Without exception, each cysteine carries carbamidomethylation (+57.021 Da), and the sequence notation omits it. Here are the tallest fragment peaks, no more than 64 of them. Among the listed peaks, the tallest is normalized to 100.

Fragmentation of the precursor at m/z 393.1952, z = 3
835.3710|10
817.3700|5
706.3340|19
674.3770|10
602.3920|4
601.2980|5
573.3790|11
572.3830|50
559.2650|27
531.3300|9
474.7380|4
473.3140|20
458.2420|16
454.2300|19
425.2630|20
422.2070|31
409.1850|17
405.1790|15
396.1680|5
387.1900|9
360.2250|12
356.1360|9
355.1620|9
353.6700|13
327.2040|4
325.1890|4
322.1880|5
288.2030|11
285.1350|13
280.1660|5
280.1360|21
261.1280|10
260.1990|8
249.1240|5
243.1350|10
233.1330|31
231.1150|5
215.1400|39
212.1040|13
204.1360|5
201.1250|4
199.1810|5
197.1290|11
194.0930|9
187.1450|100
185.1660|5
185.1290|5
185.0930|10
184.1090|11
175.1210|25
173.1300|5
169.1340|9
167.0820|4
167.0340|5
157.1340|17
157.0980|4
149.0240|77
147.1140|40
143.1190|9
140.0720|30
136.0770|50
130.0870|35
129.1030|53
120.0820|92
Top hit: QTLEFHW[Dioxidation]GK
Assignment confidence: 0.90
Other possibilities: nothing close
Calculated monoisotopic mass: 1176.5564 Da
Intensity explained: 38%
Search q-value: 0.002
Observed mass: 1176.564 Da
Order not fixed by the main ion series: Q1-T2
What each peak is:
120.0820 → imm. F
129.1030 → y_1-H2O
130.0870 → y_1-NH3
147.1140 → y_1
204.1360 → y_2
212.1040 → b_2-H2O
280.1360 → y_4++
325.1890 → b_3-H2O
353.6700 → y_5++
387.1900 → precursor-H2O+++
405.1790 → y_3-NH3
409.1850 → y_6-H2O++
422.2070 → y_3
454.2300 → b_4-H2O
474.7380 → y_7++
559.2650 → y_4
601.2980 → b_5-H2O
706.3340 → y_5
817.3700 → y_6-H2O
835.3710 → y_6

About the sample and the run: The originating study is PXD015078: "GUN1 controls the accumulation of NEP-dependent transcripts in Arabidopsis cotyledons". Species: Arabidopsis thaliana. Sample conditions: strain: Col-0; genotype: wild type; material: seedlings (cotyledons); treatment: lincomycin; time: 6 days after sowing; extract: soluble protein fraction. Enzyme: trypsin. Tandem mass spectra were obtained on Q Exactive.